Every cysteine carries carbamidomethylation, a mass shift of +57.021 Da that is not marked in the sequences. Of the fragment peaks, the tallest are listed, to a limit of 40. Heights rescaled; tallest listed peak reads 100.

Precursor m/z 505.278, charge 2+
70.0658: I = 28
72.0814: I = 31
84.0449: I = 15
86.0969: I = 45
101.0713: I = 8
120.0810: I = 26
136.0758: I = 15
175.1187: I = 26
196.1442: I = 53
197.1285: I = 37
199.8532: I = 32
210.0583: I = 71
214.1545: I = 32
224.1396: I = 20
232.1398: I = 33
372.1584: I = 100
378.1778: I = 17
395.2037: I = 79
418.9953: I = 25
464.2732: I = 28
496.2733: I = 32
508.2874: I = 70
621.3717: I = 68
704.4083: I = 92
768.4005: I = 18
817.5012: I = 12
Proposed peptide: QLM[Oxidation]LLYGR [99%]
Modifications: oxidation on M3
Backbone bonds with an ion: 6 of 7
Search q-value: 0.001
Source protein: RCG31930 (Mup4, A0A8I6A4R9)
Peptide ends: one end was not made by the enzyme
Order not shown by the fragments: Q1-L2
Explained peaks:
* 84.0449 = immonium Q-17
* 86.0969 = immonium L/I
* 101.0713 = a(1)
* 136.0758 = immonium Y
* 175.1187 = y(1)
* 214.1545 = a(2)
* 224.1396 = b(2)-18
* 232.1398 = y(2)
* 372.1584 = b(3)-17
* 378.1778 = y(3)-17
* 395.2037 = y(3)
* 496.2733 = precursor-18^2+
* 508.2874 = y(4)
* 621.3717 = y(5)
* 704.4083 = y(6)-64
* 768.4005 = y(6)

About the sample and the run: This sample is of Rattus norvegicus origin. The digesting enzyme was trypsin.